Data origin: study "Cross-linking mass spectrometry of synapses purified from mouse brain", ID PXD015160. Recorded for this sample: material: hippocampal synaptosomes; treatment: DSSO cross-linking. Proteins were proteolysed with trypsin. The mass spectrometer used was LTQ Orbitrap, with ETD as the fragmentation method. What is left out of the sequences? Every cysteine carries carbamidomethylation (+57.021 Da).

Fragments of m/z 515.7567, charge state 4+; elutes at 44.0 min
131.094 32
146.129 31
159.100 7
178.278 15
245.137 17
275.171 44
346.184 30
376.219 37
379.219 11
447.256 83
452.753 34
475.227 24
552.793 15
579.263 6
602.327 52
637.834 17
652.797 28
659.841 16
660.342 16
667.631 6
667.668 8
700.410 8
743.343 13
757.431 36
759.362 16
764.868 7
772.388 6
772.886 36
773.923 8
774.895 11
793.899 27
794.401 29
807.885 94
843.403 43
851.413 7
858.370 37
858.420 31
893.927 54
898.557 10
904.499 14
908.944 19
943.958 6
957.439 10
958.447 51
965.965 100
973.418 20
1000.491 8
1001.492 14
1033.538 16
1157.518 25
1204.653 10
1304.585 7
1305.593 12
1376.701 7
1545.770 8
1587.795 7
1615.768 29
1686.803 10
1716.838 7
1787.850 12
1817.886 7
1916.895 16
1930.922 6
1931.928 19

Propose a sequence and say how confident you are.
KETARPGFEAVDGNPETNK
Estimated probability: 0.99
Next best: none in contention

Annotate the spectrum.
z1 at 131.09; c1 at 146.13; z2 at 245.14; c2 at 275.17; z3 at 346.18; c3 at 376.22; c7++ at 379.22; c4 at 447.26; c8++ at 452.75; z4 at 475.23; c10++ at 552.79; z11++ at 579.26; c11++ at 602.33; z12++ at 652.80; c12++ at 659.84; c12++ M+1 at 660.34; c6 at 700.41; z7 at 743.34; c7 at 757.43; y7 at 759.36; c15++ at 793.90; c15++ M+1 at 794.40; z15++ at 807.89; z16++ at 843.40; z8 at 858.37; c16++ at 858.42; z17++ at 893.93; c8 at 904.50; c17++ at 908.94; z9 at 957.44; z18++ at 958.45; c18++ at 965.97; c9 at 1033.54; z11 at 1157.52; z12 at 1304.59; z12+H at 1305.59; z15+H at 1615.77; z16+H at 1686.80; z17+H at 1787.85; z18+H at 1916.90; c18 at 1930.92

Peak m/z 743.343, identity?
m/z: 743.343 | Ion: z7 | Description: the last 7 residues (GNPETNK), charge 1+